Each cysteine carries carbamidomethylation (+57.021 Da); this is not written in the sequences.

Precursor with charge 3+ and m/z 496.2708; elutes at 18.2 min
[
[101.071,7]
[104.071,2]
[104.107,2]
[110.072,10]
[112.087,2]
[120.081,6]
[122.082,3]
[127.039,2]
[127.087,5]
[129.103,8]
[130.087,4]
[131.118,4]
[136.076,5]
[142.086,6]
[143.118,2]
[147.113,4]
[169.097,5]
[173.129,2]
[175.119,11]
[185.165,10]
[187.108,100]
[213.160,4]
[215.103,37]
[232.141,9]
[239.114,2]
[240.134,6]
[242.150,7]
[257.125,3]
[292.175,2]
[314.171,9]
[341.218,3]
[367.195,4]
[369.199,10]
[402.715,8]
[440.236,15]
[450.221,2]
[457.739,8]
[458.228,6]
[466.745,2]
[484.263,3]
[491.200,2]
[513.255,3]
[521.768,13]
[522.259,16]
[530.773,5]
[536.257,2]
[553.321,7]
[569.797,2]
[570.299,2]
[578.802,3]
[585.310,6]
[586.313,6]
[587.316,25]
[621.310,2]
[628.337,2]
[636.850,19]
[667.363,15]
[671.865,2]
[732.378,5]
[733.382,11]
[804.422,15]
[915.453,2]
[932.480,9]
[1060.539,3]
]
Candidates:
1) DVVLQQHNIAHGR (50%)
2) DVVLQQHNLAHGR (50%)
Measured neutral mass: 1485.791 Da
Assigned peaks for the first candidate: 175.119 [y1], 232.141 [y2], 369.199 [y3], 440.236 [y4], 553.321 [y5], 667.363 [y6], 804.422 [y7], 402.715 [y7++], 932.480 [y8], 466.745 [y8++], 1060.539 [y9], 530.773 [y9++], 587.316 [y10++], 636.850 [y11++], 215.103 [b2], 314.171 [b3], 628.337 [b11++], 915.453 [y8-NH3], 458.228 [y8-NH3++], 522.259 [y9-NH3++], 578.802 [y10-NH3++], 187.108 [a2], 185.165 [int(VL-CO)], 213.160 [int(VL)], 242.150 [int(LQ)], 257.125 [int(QQ)], 341.218 [int(VLQ)], 101.071 [Imm-Q], 110.072 [Imm-H], 112.087 [Imm-R-NH3]

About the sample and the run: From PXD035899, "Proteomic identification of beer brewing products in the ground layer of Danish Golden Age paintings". The sample: material: painting ground layer (canvas). Cleaved with trypsin. Acquired on Q Exactive HF with HCD.